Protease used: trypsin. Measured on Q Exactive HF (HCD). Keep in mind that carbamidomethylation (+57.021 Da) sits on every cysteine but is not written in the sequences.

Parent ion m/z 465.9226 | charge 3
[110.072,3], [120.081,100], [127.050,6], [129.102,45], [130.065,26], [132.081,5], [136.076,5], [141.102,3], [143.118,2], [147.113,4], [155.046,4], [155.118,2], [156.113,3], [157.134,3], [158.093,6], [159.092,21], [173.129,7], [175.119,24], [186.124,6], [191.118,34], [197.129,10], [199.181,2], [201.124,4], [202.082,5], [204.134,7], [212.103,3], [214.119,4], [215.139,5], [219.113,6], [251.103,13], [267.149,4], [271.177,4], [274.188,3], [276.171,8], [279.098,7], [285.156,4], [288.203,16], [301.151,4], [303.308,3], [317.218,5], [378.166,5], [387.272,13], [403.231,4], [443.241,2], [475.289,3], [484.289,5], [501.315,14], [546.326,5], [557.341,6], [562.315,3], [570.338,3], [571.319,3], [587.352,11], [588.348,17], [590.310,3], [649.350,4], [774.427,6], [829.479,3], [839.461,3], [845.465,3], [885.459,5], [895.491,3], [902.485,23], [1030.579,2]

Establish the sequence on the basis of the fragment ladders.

Precursor at m/z 465.9226 and 3+, hence neutral mass 1394.746 Da.

The y ladder begins at 19.018 (water plus a proton) and is read from the C-terminus:
y1 175.119: +156.101 = R
y2 288.203: +113.084 = L/I
y3 387.272: +99.069 = V
y4 501.315: +114.043 = N
y5 588.348: +87.033 = S
y6 774.427: +186.079 = W
y7 845.465: +71.038 = A
y8 902.485: +57.020 = G
y9 1030.579: +128.094 = K
Final y -> MH+: 365.17 = residues left unassigned

Combined: [365.17 Da]KGAWSNVLR. These steps give only the mass of each gap. Any L could be I.

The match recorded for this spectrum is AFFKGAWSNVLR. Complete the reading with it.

AFF accounts for the 365.17 gap (calc. 365.174).
Its calculated mass is 1394.746 Da, and the precursor gives 1394.746.

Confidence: confident, 99%
Fragment annotation: Imm-F = 120.081; y1-NH3 = 158.093; Imm-W = 159.092; y1 = 175.119; int(KG) = 186.124; a2 = 191.118; int(SN) = 202.082; int(NV) = 214.119; b2 = 219.113; b5-H2O++ = 267.149; y2-NH3 = 271.177; int(FK) = 276.171; y2 = 288.203; int(SNV) = 301.151; y3 = 387.272; int(KGAW) = 443.241; y4-NH3 = 484.289; y4 = 501.315; y5-H2O = 570.338; y5-NH3 = 571.319; y5 = 588.348; y6 = 774.427; y7 = 845.465; y8-NH3 = 885.459; y8 = 902.485; y9 = 1030.579